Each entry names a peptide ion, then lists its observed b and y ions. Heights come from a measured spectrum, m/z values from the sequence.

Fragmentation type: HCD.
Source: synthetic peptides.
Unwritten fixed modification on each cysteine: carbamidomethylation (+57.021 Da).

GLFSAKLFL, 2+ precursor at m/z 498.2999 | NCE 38
132.102: 10000 y1
171.113: 9702 b2
279.170: 5698 y2
296.197: 800 y5^2
318.181: 2500 b3
392.254: 600 y3
405.213: 1000 b4
476.250: 1000 b5
520.349: 6299 y4
591.386: 4299 y5
604.345: 800 b6
678.419: 5801 y6
717.429: 3601 b7
825.487: 1000 y7
864.498: 500 b8

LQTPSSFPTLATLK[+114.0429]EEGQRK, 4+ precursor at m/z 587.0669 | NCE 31
147.113: 1100 y1
216.140: 300 y3^2
242.150: 2500 b2
343.198: 1400 b3
488.294: 800 y4
494.762: 800 y7^2
528.962: 5000 y13^3
551.304: 800 y8^2
601.828: 1801 y9^2
614.314: 1000 b6
617.337: 900 y5
637.347: 4299 y10^2
668.357: 1700 y17^3
693.889: 4500 y11^2
702.039: 700 y18^3
744.412: 5200 y12^2
746.379: 1000 y6
792.939: 10000 y13^2
866.473: 700 y14^2
909.989: 400 y15^2
953.505: 900 y16^2
988.517: 1000 y7
1101.601: 500 y8
1202.649: 400 y9
1273.686: 400 y10

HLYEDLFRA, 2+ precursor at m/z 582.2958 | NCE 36
246.156: 300 y2
251.150: 5898 b2
393.224: 400 y3
414.214: 300 b3
506.309: 3601 y4
537.772: 300 b8^2
543.256: 100 b4
621.336: 1400 y5
658.283: 500 b5
750.378: 1700 y6
771.367: 300 b6
913.441: 10000 y7
1026.526: 5000 y8